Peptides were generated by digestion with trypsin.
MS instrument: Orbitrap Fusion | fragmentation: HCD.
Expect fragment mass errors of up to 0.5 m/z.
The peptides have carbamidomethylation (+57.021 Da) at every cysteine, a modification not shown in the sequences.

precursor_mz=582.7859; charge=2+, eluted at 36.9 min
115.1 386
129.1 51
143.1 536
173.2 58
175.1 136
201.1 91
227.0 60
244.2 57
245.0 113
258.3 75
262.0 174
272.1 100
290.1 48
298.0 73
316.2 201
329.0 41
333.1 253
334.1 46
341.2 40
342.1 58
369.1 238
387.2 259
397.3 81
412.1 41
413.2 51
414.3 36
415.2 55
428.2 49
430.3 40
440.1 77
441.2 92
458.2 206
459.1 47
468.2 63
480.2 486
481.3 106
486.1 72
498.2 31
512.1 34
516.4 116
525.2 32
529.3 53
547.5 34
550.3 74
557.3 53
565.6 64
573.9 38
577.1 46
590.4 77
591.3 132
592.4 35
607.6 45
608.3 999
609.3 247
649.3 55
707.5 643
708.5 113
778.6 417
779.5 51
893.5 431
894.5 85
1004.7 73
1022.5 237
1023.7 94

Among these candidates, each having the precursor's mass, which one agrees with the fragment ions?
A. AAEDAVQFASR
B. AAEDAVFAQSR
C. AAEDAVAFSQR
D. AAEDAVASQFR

A: AAEDAVQFASR.

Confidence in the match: near certain
Fragment assignments: a2 115.1; b2 143.1; y1 175.1; y2 262.0; b3 272.1; y3-17 316.2; y3 333.1; b4-18 369.1; b4 387.2; b5 458.2; b5+i 459.1; y4 480.2; y4+i 481.3; a6 529.3; y10(2+) 547.5; b6 557.3; precursor-18(2+) 573.9; y5-17 591.3; y5-17+i 592.4; y5 608.3; y5+i 609.3; y6 707.5; y6+i 708.5; y7 778.6; y7+i 779.5; y8 893.5; y8+i 894.5; y9 1022.5; y9+i 1023.7